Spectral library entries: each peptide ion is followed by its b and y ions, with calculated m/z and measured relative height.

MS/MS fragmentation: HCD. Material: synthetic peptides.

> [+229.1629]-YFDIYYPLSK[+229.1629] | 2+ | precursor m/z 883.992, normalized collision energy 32
* 376.276; 290 [y1+]
* 393.234; 320 [b1+]
* 463.308; 210 [y2+]
* 540.302; 160 [b2+]
* 576.392; 30 [y3+]
* 614.345; 60 [y8++]
* 655.329; 810 [b3+]
* 673.445; 1000 [y4+]
* 768.413; 350 [b4+]
* 836.508; 340 [y5+]
* 931.476; 470 [b5+]
* 999.571; 280 [y6+]
* 1094.540; 470 [b6+]
* 1112.655; 290 [y7+]
* 1227.682; 110 [y8+]
* 1304.676; 50 [b8+]
* 1374.751; 150 [y9+]
* 1391.708; 60 [b9+]

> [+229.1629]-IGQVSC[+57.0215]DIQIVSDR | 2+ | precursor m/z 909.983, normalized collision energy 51
* 175.119; 1000 [y1+]
* 290.146; 80 [y2+]
* 343.254; 540 [b1+]
* 377.178; 90 [y3+]
* 400.276; 470 [b2+]
* 476.246; 60 [y4+]
* 528.334; 850 [b3+]
* 589.330; 30 [y5+]
* 627.403; 220 [b4+]
* 714.435; 100 [b5+]
* 717.389; 10 [y6+]
* 830.473; 60 [y7+]
* 874.465; 30 [b6+]
* 989.492; 260 [b7+]

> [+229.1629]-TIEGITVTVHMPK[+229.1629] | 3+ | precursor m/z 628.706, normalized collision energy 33
* 331.218; 10 [b1+]
* 371.218; 130 [y4++]
* 376.276; 190 [y1+]
* 444.302; 30 [b2+]
* 473.328; 1000 [y2+]
* 573.345; 50 [b3+]
* 604.369; 280 [y3+]
* 630.366; 90 [b4+]
* 640.874; 170 [b10++]
* 706.394; 70 [b11++]
* 741.428; 180 [y4+]
* 743.450; 180 [b5+]
* 840.496; 20 [y5+]
* 844.498; 160 [b6+]
* 941.544; 30 [y6+]
* 943.566; 90 [b7+]
* 1044.614; 140 [b8+]
* 1143.682; 120 [b9+]

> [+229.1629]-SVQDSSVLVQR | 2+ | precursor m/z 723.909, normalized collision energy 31
* 175.119; 375 [y1+]
* 317.202; 250 [b1+]
* 416.271; 125 [b2+]
* 544.329; 125 [b3+]
* 659.356; 625 [b4+]
* 788.462; 1000 [y7+]
* 833.420; 250 [b6+]
* 903.489; 125 [y8+]
* 932.489; 500 [b7+]
* 1031.548; 250 [y9+]
* 1045.573; 500 [b8+]
* 1130.616; 250 [y10+]
* 1144.641; 250 [b9+]
* 1272.700; 250 [b10+]

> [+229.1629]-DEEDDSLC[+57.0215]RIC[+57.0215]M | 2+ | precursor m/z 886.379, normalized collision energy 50
* 150.058; 80 [y1+]
* 310.089; 320 [y2+]
* 345.197; 1000 [b1+]
* 423.173; 20 [y3+]
* 474.240; 340 [b2+]
* 579.274; 30 [y4+]
* 603.282; 190 [b3+]
* 718.309; 340 [b4+]
* 739.305; 10 [y5+]
* 833.336; 620 [b5+]
* 920.368; 160 [b6+]
* 939.421; 50 [y7+]
* 1033.452; 20 [b7+]
* 1054.448; 20 [y8+]

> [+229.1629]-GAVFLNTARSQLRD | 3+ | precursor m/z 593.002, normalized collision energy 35
* 120.081; 286 [Imm-F]
* 358.229; 143 [b2+]
* 457.297; 571 [b3+]
* 587.320; 428 [y10++]
* 604.366; 1000 [b4+]
* 618.321; 286 [y5+]
* 687.888; 286 [b11++]
* 717.450; 286 [b5+]
* 744.430; 143 [b12++]

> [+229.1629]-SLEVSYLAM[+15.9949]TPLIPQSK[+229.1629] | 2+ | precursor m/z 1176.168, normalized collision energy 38
* 317.202; 80 [b1+]
* 376.276; 110 [y1+]
* 430.286; 70 [b2+]
* 463.308; 130 [y2+]
* 559.329; 280 [b3+]
* 591.366; 40 [y3+]
* 658.397; 160 [b4+]
* 688.419; 1000 [y4+]
* 745.429; 200 [b5+]
* 801.503; 90 [y5+]
* 908.493; 170 [b6+]
* 1011.640; 140 [y7+]
* 1021.577; 170 [b7+]
* 1092.614; 150 [b8+]
* 1112.688; 30 [y8+]
* 1239.649; 30 [b9+]
* 1340.697; 20 [b10+]

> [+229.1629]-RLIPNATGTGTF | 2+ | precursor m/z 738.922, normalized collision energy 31
* 166.086; 320 [y1+]
* 267.134; 320 [y2+]
* 324.155; 70 [y3+]
* 386.271; 160 [b1+]
* 425.203; 40 [y4+]
* 447.790; 200 [b6++]
* 482.225; 60 [y5+]
* 498.314; 320 [b7++]
* 499.355; 200 [b2+]
* 526.824; 440 [b8++]
* 577.348; 700 [b9++]
* 583.272; 90 [y6+]
* 605.859; 1000 [b10++]
* 612.439; 970 [b3+]
* 654.309; 40 [y7+]
* 656.383; 920 [b11++]
* 709.492; 20 [b4+]
* 823.535; 180 [b5+]
* 865.405; 340 [y9+]
* 894.572; 200 [b6+]
* 995.620; 210 [b7+]
* 1052.641; 230 [b8+]
* 1153.689; 130 [b9+]
* 1210.711; 230 [b10+]
* 1311.758; 40 [b11+]

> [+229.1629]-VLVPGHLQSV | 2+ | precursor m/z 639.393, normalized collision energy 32
* 118.086; 40 [y1+]
* 205.118; 10 [y2+]
* 329.239; 70 [b1+]
* 333.177; 80 [y3+]
* 416.766; 1000 [b6++]
* 442.323; 150 [b2+]
* 446.261; 30 [y4+]
* 473.308; 360 [b7++]
* 537.337; 480 [b8++]
* 541.391; 500 [b3+]
* 580.853; 140 [b9++]
* 583.320; 30 [y5+]
* 695.465; 360 [b5+]
* 737.394; 110 [y7+]
* 832.524; 210 [b6+]
* 945.608; 100 [b7+]

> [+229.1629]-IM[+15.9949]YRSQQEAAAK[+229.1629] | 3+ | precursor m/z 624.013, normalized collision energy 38
* 343.254; 350 [b1+]
* 376.276; 640 [y1+]
* 405.231; 80 [b4++]
* 447.313; 700 [y2+]
* 448.747; 60 [b5++]
* 490.290; 130 [b2+]
* 518.350; 820 [y3+]
* 589.387; 1000 [y4+]
* 641.327; 160 [b8++]
* 653.353; 80 [b3+]
* 676.845; 140 [b9++]
* 690.875; 230 [y10++]
* 712.364; 100 [b10++]
* 718.430; 370 [y5+]
* 764.393; 200 [y11++]
* 846.488; 180 [y6+]
* 974.547; 150 [y7+]
* 1061.579; 120 [y8+]

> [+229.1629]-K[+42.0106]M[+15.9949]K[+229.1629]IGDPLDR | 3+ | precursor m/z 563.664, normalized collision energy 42
* 175.119; 820 [y1+]
* 290.146; 40 [y2+]
* 400.276; 130 [b1+]
* 403.230; 10 [y3+]
* 452.788; 20 [b3++]
* 500.283; 1000 [y4+]
* 571.840; 20 [y8++]
* 595.354; 50 [b6++]
* 672.331; 10 [y6+]